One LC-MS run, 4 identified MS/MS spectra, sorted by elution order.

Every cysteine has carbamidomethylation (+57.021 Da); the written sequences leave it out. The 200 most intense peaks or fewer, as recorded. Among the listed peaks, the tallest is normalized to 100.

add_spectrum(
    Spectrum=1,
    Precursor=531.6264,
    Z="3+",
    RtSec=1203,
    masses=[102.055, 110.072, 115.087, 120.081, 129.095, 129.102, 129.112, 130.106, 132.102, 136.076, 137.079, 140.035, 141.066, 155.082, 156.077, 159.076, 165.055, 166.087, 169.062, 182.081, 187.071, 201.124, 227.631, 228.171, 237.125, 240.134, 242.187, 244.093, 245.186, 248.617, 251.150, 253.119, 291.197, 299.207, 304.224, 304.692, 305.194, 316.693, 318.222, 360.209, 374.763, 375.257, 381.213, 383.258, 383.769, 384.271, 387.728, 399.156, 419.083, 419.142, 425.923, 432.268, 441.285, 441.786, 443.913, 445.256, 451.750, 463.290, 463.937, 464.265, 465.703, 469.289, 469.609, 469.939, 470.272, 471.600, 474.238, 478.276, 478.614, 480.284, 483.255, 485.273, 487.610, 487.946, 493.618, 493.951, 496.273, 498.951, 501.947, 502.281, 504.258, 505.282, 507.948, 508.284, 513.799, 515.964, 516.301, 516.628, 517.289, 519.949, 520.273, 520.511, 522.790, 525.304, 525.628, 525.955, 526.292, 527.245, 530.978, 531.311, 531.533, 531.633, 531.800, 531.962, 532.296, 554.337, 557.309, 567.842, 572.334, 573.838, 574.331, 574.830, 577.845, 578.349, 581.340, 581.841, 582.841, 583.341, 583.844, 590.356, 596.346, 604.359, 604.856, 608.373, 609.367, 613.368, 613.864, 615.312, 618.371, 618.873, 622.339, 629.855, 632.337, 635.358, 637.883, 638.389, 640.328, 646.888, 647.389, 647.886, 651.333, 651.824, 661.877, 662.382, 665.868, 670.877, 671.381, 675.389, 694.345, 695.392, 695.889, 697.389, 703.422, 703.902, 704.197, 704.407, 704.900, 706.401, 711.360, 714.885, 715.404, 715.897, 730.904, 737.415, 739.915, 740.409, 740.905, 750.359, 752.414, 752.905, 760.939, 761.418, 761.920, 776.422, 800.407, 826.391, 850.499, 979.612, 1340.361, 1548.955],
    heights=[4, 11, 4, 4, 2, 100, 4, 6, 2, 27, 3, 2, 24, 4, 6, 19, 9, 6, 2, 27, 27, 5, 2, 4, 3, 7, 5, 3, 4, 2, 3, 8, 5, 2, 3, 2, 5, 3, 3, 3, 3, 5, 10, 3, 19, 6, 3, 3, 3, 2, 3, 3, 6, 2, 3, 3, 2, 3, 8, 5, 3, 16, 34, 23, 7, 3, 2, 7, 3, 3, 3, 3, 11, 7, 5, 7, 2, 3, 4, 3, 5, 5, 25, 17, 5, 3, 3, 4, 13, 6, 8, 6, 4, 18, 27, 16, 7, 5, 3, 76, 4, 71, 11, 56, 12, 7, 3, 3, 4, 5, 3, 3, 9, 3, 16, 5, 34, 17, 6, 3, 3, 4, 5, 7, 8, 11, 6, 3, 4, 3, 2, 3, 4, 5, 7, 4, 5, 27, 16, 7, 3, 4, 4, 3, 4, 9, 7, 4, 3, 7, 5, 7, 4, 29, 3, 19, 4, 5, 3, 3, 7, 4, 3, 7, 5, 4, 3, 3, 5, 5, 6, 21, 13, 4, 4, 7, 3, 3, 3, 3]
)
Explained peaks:
ion	m/z
y1	182.081
y2	253.119
y3	381.213
y4	480.284
y5	608.373
y5++	304.692
y6	737.415
y7	850.499
y10++	618.371
y11++	675.389
y12++	703.902
y13++	761.418
y13+++	507.948
b2	187.071
b3	244.093
b10++	557.309
b12++	670.877
b13++	706.401
y6-H2O++	360.209
y10-H2O++	609.367
y12-NH3++	695.392
y13-H2O++	752.414
y13-NH3++	752.905
b2-H2O	169.062
b12-H2O++	661.877
b13-H2O++	697.389
a2	159.076
parent-H2O+++	525.628
parent-NH3+++	525.955
VKA internal	299.207
imm. E	102.055
imm. Y	136.076
imm. Y isotope	137.079
y13+++ isotope	508.284
parent-NH3+++ isotope	526.292
y10++ isotope	618.873
b12-H2O++ isotope	662.382
b12++ isotope	671.381
y12-NH3++ isotope	695.889
y12++ isotope	704.407
y13++ isotope	761.920
Likeliest peptide: ADGNEKKLEKVKAY
Probability correct: 99%
Elemental formula: C70H117N19O23 | Calculated monoisotopic mass: 1591.8570 Da | Precursor neutral mass: 1591.857 Da | Peptide ends: one end was not made by the enzyme | Order not fixed by the main ion series: E5-K7

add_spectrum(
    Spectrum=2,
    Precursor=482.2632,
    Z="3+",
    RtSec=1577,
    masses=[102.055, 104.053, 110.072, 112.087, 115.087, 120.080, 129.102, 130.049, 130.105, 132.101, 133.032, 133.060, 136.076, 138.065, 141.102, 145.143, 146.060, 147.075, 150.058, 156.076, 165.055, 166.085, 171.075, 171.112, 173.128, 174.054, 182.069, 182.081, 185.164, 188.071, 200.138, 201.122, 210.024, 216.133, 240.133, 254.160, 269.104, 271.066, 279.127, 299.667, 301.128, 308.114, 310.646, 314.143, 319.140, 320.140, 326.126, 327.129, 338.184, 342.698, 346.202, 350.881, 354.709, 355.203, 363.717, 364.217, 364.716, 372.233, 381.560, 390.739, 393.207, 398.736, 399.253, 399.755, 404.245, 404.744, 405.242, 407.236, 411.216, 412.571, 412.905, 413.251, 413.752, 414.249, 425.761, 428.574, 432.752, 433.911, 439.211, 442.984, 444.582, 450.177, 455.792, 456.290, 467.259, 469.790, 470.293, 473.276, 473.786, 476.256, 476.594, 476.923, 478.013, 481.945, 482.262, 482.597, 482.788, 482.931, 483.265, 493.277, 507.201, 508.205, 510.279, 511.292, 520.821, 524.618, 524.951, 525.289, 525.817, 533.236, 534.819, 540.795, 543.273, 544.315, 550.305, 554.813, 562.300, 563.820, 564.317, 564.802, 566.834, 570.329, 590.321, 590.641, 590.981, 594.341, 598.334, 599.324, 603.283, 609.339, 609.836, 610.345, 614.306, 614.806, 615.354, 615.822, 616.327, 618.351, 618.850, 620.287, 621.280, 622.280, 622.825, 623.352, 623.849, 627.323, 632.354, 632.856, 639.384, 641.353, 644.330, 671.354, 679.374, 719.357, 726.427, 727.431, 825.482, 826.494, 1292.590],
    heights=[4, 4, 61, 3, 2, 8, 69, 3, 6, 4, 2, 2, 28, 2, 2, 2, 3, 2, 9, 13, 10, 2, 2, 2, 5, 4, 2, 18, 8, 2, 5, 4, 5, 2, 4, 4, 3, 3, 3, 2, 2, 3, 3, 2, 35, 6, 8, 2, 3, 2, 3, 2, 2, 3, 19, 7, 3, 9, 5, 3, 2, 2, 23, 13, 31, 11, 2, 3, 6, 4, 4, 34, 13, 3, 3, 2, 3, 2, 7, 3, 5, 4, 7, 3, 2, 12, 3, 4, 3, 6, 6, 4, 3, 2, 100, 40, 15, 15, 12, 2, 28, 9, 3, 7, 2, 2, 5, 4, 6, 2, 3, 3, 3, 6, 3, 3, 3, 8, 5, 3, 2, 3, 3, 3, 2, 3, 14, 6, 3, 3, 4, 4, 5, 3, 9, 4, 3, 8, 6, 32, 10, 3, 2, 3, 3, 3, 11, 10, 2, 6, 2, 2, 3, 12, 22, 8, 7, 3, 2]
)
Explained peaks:
ion	m/z
y1	182.081
y2	319.140
y3	450.177
y4	507.201
y5	620.287
y5++	310.646
y6	719.357
y11++	679.374
b2	216.133
b3	372.233
b5	598.334
b5++	299.667
b6	726.427
b6++	363.717
b7	825.482
b7++	413.251
b8++	469.790
b10++	563.820
b11++	632.354
y2-H2O	301.128
b3-NH3	355.203
b6-H2O++	354.709
b7-H2O++	404.245
b10-H2O++	554.813
b11-H2O++	623.352
parent-H2O+++	476.256
parent+++	482.262
IG internal	171.112
RP internal	254.160
GMH internal	326.126
IGMH internal	439.211
imm. E	102.055
imm. M	104.053
imm. H	110.072
imm. R-NH3	112.087
imm. Y	136.076
y2 isotope	320.140
GMH internal isotope	327.129
b6++ isotope	364.217
b6++ 2nd isotope	364.716
b7-H2O++ isotope	404.744
b7-H2O++ 2nd isotope	405.242
b7++ isotope	413.752
b8++ isotope	470.293
parent-H2O+++ isotope	476.594
parent+++ isotope	482.597
parent+++ 2nd isotope	482.931
parent+++ 3rd isotope	483.265
y4 isotope	508.205
b10++ isotope	564.317
b11-H2O++ isotope	623.849
b11++ isotope	632.856
b6 isotope	727.431
Likeliest peptide: SKRPEKVIGMHY
Probability correct: 99%
Elemental formula: C64H105N19O17S | Calculated monoisotopic mass: 1443.7657 Da | Precursor neutral mass: 1443.768 Da | Peptide ends: one end was not made by the enzyme | Order not fixed by the main ion series: P4-E5

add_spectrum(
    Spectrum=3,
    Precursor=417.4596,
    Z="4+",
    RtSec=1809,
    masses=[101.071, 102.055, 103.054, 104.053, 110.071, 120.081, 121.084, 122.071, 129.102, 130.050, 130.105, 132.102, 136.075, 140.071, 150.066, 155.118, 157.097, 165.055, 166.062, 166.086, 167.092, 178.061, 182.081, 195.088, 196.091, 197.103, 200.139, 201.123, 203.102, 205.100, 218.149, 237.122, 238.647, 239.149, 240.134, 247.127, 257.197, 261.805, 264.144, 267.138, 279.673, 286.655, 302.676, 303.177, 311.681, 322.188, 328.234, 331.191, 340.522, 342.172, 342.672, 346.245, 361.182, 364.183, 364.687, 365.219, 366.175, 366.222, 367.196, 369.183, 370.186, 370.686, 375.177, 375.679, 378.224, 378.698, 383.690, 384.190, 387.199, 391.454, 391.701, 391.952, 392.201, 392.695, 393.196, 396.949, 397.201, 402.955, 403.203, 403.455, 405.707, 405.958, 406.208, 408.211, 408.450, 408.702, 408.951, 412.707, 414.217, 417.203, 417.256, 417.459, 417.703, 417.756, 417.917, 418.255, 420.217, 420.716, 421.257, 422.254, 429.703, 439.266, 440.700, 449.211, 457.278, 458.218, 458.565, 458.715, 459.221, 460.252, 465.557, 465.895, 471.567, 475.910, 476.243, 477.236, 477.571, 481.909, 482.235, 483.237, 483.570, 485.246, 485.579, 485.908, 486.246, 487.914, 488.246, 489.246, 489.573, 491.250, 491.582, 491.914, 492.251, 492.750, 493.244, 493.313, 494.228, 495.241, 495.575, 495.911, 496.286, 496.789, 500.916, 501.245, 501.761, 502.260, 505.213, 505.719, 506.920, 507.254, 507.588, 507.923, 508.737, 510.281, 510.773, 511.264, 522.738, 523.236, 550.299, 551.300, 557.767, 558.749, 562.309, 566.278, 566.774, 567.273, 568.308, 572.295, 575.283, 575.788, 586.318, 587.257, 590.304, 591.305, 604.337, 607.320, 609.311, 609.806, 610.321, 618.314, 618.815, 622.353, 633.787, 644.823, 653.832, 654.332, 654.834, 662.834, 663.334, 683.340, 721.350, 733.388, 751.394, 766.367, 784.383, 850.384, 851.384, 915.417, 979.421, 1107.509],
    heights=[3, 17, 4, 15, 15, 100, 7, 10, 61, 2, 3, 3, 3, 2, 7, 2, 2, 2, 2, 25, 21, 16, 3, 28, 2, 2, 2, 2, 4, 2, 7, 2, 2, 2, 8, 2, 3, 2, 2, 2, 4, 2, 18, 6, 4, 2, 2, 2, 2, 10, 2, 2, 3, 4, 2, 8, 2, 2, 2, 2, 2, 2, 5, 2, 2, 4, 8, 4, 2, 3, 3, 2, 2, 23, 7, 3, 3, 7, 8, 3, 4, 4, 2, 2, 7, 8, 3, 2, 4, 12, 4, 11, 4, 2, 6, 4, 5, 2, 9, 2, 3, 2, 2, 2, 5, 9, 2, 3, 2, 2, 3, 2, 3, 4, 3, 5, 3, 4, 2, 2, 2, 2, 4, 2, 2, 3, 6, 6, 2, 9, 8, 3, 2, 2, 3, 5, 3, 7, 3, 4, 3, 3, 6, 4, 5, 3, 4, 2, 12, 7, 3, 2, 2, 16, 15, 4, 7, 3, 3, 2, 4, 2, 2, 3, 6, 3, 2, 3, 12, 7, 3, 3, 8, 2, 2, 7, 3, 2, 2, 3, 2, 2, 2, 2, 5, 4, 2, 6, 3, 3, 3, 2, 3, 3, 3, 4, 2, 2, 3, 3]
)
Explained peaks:
ion	m/z
y1	166.086
y2	237.122
y3	365.219
y4	493.313
y5	622.353
y5++	311.681
y6	751.394
y12+++	491.250
y13++++	402.955
b2	195.088
b4	408.211
b6	683.340
b6++	342.172
b7	784.383
b7++	392.695
b8	915.417
b8++	458.218
b9++	522.738
b10++	587.257
b12+++	477.236
b13+++	500.916
y4-NH3++	238.647
y5-H2O	604.337
y5-H2O++	302.676
y6-H2O	733.388
y6-H2O++	367.196
y8-H2O++	483.237
b7-H2O	766.367
b7-H2O++	383.690
b8-H2O++	449.211
a2	167.092
parent-H2O++++	412.707
KA internal	200.139
KK internal	257.197
KKA internal	328.234
EKKA internal	457.278
imm. Q	101.071
imm. E	102.055
imm. M	104.053
imm. H	110.071
imm. F	120.081
imm. F isotope	121.084
b2 isotope	196.091
y5-H2O++ isotope	303.177
b6++ isotope	342.672
y3 isotope	366.222
b7-H2O++ isotope	384.190
b7++ isotope	393.196
y13++++ isotope	403.203
y13++++ 2nd isotope	403.455
b8++ isotope	458.715
b8++ 2nd isotope	459.221
b12+++ isotope	477.571
y12+++ isotope	491.582
y12+++ 2nd isotope	491.914
y12+++ 3rd isotope	492.251
b9++ isotope	523.236
Likeliest peptide: GHGRFQTMEEKKAF with an M+1 precursor
Probability correct: 99%
Elemental formula: C73H112N22O21S | Calculated monoisotopic mass: 1664.8093 Da | Precursor neutral mass: 1665.809 Da (M+1 peak) | Order not fixed by the main ion series: G3-R4, F5-Q6

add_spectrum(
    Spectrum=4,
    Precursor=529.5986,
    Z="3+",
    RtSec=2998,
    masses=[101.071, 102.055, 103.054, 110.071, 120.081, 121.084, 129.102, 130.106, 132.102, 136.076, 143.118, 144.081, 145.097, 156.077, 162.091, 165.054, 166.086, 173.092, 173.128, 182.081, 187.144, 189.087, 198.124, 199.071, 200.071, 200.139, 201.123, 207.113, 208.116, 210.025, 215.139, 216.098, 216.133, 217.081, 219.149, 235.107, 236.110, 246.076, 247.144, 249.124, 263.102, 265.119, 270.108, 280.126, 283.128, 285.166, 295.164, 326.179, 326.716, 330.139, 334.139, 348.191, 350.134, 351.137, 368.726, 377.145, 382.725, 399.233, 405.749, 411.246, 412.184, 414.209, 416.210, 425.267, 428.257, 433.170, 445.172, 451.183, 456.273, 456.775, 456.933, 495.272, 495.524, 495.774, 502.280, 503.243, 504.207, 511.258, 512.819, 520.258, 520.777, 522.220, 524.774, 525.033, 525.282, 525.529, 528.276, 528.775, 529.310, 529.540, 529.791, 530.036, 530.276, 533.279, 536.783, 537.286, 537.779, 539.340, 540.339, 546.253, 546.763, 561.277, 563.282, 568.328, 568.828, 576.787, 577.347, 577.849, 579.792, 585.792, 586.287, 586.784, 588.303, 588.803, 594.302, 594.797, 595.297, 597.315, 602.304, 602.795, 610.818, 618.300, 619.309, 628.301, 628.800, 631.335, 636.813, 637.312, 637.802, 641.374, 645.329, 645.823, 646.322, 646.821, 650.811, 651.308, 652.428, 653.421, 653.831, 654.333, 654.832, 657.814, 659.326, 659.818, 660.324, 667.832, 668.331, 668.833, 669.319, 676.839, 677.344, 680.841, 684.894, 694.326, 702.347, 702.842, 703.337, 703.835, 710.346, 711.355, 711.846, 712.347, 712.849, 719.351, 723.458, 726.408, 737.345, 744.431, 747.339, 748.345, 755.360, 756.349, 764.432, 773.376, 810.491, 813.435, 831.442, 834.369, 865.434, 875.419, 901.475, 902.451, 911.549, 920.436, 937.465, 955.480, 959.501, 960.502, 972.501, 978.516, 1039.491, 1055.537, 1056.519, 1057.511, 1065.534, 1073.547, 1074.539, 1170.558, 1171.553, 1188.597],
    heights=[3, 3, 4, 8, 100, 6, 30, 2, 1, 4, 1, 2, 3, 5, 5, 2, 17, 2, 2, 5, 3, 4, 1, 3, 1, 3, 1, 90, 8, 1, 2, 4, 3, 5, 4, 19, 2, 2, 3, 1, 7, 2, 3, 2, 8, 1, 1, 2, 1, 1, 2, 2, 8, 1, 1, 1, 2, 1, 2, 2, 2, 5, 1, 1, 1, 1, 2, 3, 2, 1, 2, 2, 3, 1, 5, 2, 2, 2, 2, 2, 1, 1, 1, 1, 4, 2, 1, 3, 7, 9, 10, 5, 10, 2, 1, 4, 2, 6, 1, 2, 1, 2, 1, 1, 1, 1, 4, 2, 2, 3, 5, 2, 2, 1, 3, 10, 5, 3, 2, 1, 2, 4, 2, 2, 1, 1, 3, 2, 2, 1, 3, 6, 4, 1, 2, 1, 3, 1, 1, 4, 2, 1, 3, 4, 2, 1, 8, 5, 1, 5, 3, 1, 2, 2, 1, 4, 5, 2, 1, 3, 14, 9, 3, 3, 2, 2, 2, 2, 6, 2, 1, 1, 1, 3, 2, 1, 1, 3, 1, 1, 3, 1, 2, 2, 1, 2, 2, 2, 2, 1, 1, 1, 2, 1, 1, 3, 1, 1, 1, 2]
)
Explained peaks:
ion	m/z
y1	166.086
y2	280.126
y8	937.465
y12++	676.839
b2	235.107
b3	350.134
b4	451.183
b5	522.220
b7	737.345
b8	865.434
b9	978.516
b10++	533.279
b11++	597.315
b12++	654.333
b13++	711.355
y2-NH3	263.102
y3-NH3	377.145
y11-NH3++	610.818
y12-H2O++	667.832
y12-NH3++	668.331
b4-H2O	433.170
b5-H2O	504.207
b11-H2O++	588.303
b12-H2O++	645.329
b12-NH3++	645.823
b13-H2O++	702.347
b13-NH3++	702.842
a2	207.113
TA-CO internal	145.097
TA internal	173.092
LS-CO internal	173.128
DT-CO internal	189.087
KS-H2O internal	198.124
DT-H2O internal	199.071
AK internal	200.139
LS internal	201.123
SQ internal	216.098
KS internal	216.133
DT internal	217.081
SQN internal	330.139
imm. Q	101.071
imm. F	120.081
imm. F isotope	121.084
a2 isotope	208.116
b2 isotope	236.110
b3 isotope	351.137
b11-H2O++ isotope	588.803
b12-NH3++ isotope	646.322
b12-NH3++ 2nd isotope	646.821
b12++ isotope	654.832
y12-NH3++ isotope	668.833
y12++ isotope	677.344
b13-NH3++ isotope	703.337
b13-NH3++ 2nd isotope	703.835
Likeliest peptide: SFDTAKSKLSQNNF
Probability correct: 99%
Elemental formula: C69H107N19O24 | Calculated monoisotopic mass: 1585.7736 Da | Precursor neutral mass: 1585.774 Da | Peptide ends: one end was not made by the enzyme | Order not fixed by the main ion series: S1-F2

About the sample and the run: The sample under study is from Homo sapiens. The sample: material: prefrontal cortex, sarkosyl-insoluble filament extract; clinical group: FTLD-TDP type C; extract: sarkosyl-insoluble, chymotrypsin digest; fraction: 4. Digestion was done with chymotrypsin. Mass spectrometer Q Exactive Plus, fragmentation HCD.